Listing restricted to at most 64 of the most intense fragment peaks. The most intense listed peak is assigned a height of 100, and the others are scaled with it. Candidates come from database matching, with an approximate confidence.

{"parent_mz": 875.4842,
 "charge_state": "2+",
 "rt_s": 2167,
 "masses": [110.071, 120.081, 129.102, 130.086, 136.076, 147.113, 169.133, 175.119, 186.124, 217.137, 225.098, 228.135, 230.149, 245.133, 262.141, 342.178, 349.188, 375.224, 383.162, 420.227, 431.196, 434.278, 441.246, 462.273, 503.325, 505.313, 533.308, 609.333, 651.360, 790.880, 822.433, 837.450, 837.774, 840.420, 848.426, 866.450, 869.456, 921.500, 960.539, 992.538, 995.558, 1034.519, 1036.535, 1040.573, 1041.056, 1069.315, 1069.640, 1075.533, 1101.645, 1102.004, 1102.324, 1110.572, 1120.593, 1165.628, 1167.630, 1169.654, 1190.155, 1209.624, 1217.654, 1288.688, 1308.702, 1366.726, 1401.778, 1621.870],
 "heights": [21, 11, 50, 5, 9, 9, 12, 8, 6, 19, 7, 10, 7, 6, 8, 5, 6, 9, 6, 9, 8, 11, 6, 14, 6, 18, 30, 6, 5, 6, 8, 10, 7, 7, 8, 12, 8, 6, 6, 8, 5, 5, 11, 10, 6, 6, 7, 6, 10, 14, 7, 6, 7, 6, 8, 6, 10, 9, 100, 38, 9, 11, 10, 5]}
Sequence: KGYIAPQAVIEELYR (confidence 99%)
PTMs: none
Chemical formula: C81H128N20O23
Calculated mass: 1748.9461 Da
Mass error: +4.4 ppm
Bonds covered: 10 of 14
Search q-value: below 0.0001
Protein's organism: Akkermansia muciniphila
Measured neutral mass: 1748.954 Da
Residues the ladder does not order: I10-Y14
Assignments:
175.12	y1
822.43	y6
921.50	y7
992.54	y8
1120.59	y9
1217.65	y10
609.33	y10++
1288.69	y11
1401.78	y12
1621.87	y14
186.12	b2
349.19	b3
462.27	b4
533.31	b5
434.28	a4
505.31	a5
136.08	Y immonium

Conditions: Species of origin: Akkermansia muciniphila ATCC BAA-835. Conditions of this sample: strain: MucT (ATCC BAA-835); material: cells; medium: basal medium; treatment: vehicle control; time: 21 h. The peptides come from proteins digested with trypsin. Run on Orbitrap Exploris 480, fragmented with HCD.